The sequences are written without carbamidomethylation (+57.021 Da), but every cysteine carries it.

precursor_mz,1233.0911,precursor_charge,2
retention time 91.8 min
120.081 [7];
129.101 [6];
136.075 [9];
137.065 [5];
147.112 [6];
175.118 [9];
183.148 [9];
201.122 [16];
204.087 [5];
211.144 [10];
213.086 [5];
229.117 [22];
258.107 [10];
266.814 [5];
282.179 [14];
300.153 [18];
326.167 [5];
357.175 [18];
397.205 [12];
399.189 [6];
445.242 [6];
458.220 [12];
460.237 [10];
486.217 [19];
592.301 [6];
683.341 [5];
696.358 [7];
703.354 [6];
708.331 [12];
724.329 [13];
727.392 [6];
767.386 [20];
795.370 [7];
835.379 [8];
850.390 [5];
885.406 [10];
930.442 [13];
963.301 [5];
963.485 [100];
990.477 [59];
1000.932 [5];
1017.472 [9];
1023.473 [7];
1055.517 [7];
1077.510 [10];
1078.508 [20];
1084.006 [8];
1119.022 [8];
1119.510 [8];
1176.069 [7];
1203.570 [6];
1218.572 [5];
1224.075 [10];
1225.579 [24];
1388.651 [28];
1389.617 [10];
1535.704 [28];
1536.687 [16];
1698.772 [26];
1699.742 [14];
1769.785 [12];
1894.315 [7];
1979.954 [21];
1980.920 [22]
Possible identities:
  DLAGEPLAYFYFDPYSRPSEK (0.99)
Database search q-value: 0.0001
Protein: oligopeptidase A (AXG93_4079s1310, A0A176VT97)
Location: 526-546
Organism: Marchantia polymorpha
Identified fragments:
120.081 immonium F
129.101 y1-18
136.075 immonium Y
147.112 y1
183.148 PL-28 internal
201.122 a2
211.144 PL internal
213.086 DP internal
229.117 b2
258.107 AGE internal
282.179 PLA internal
300.153 b3
357.175 b4
397.205 GEPL internal
445.242 PLAY internal
458.220 a5
460.237 y4
486.217 b5
696.358 b7
767.386 b8
885.406 y14^2
930.442 b9
963.485 y8
990.477 y16^2
1077.510 b10
1078.508 y9
1119.022 y19^2
1224.075 precursor-18^2
1225.579 y10
1388.651 y11
1535.704 y12
1698.772 y13
1769.785 y14
1979.954 y16

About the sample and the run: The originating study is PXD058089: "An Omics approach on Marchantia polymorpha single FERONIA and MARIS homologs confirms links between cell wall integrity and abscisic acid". The sample under study is from Marchantia polymorpha. Experimental condition: run type: fraction series; material: thallus with rhizoids; pooled conditions: Tak-1, Tak-2, Mpfer-1, Mpmri-1; extract: strong cation exchange fractionation; fraction: SCX fraction 7. Cleavage enzyme: trypsin. How were the spectra acquired? On Q Exactive Plus, using HCD.